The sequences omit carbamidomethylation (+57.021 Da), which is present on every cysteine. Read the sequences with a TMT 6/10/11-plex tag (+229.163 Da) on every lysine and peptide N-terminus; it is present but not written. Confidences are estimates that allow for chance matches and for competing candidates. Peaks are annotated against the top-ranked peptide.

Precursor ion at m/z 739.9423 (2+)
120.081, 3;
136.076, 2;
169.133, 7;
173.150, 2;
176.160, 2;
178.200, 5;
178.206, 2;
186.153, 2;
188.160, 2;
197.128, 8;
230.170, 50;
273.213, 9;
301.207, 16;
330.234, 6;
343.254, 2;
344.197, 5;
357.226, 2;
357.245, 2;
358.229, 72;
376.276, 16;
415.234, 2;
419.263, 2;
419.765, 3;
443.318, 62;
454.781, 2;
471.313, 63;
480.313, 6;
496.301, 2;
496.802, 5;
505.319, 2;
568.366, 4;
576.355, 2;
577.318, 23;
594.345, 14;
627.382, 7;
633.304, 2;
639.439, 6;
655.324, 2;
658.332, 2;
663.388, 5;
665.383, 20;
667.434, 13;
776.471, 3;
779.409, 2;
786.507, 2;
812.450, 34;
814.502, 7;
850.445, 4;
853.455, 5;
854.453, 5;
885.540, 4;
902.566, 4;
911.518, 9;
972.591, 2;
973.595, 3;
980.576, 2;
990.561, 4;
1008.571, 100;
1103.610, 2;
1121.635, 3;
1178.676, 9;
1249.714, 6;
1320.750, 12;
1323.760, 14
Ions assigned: Imm-F 120.081, internal-PV-CO 169.133, internal-PV 197.128, cleaved tag 230.170, a1 273.213, b1 301.207, a2 330.234, internal-PVF 344.197, b2 358.229, y1 376.276, internal-PVFA 415.234, a3 443.318, b3 471.313, b4 568.366, y2-NH3 577.318, y2 594.345, internal-PVFAW[+31.9898] 633.304, a5 639.439, y3 665.383, b5 667.434, a6 786.507, y4 812.450, b6 814.502, b7 885.540, y5 911.518, y6 1008.571, b8 1103.610, y8 1178.676
Interpretation: AGIPVFAW[+31.9898]K (prob. 90%)
Molecular formula: C66[13C]8H113N13[15N]2O16; Error: +0.1 ppm; Explained intensity: 81%; Bond coverage: 8 of 8; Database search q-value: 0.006; Order not fixed by the main ion series: none

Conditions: Taxonomy: Mus musculus. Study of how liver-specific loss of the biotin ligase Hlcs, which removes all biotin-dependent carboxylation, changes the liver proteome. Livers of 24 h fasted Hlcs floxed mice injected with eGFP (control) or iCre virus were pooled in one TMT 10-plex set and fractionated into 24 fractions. Recorded for this sample: run type: fraction series; material: liver; genotype: Hlcs floxed; time: 24 h fasted; tmt mix: eGFP-injected control and iCre-injected Hlcs liver knockout; fraction: 24. The proteins had been digested by trypsin. Fragmentation: HCD; instrument: Orbitrap Fusion Lumos.